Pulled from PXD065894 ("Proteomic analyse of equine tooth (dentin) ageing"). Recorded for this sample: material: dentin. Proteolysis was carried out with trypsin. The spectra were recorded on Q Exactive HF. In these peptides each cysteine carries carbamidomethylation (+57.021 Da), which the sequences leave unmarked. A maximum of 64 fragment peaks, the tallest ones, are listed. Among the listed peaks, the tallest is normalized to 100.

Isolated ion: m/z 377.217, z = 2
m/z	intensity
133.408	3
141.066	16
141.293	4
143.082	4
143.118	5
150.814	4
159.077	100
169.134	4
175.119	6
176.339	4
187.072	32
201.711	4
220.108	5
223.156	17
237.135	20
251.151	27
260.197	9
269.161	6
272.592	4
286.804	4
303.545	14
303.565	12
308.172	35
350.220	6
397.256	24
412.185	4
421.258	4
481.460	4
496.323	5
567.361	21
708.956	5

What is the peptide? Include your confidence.
DAAVHLK
ID confidence: 95%

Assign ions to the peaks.
int AA (143.082) | a2+ (159.077) | b2+ (187.072) | int HL-CO (223.156) | int VH (237.135) | int HL (251.151) | y2+ (260.197) | int AVH (308.172) | int VHL (350.220) | y3+ (397.256) | int AVHL (421.258) | y4+ (496.323) | y5+ (567.361)